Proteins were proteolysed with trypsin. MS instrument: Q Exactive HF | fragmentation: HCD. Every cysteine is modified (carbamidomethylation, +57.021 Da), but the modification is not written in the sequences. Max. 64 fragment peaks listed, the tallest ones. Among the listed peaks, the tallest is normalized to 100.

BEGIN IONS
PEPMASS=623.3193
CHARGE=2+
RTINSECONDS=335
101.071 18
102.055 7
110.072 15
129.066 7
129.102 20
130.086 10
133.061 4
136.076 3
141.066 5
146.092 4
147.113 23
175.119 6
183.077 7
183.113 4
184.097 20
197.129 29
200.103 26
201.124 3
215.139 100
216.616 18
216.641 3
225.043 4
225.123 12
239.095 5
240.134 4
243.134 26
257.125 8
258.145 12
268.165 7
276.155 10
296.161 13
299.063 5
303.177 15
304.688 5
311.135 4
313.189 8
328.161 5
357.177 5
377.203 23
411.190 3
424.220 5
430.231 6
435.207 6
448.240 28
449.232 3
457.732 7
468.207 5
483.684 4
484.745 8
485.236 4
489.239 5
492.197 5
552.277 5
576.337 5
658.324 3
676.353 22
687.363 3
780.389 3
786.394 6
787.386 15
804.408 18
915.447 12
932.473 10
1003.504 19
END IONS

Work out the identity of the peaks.
y1 at 147.113 | y2 at 276.155 | y3 at 377.203 | y4 at 448.240 | y5 at 676.353 | y6 at 804.408 | y7 at 932.473 | y8 at 1003.504 | b2 at 243.134 | y1-H2O at 129.102 | y1-NH3 at 130.086 | y2-H2O at 258.145 | y4-H2O at 430.231 | y6-H2O at 786.394 | y6-NH3 at 787.386 | y7-NH3 at 915.447 | y7-H2O^2 at 457.732 | b2-H2O at 225.123 | b3-H2O at 296.161 | b4-H2O at 424.220 | b5-H2O at 552.277 | b6-H2O at 780.389 | a1 at 102.055 | a2 at 215.139 | internal-AQ at 200.103 | internal-QQ at 257.125 | internal-LAQ at 313.189 | internal-AQQ at 328.161 | internal-QK(+100.02) at 357.177 | internal-QQK(+100.02) at 485.236 | immonium Q at 101.071

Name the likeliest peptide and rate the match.
- ELAQQK(+100.02)ATEK	99%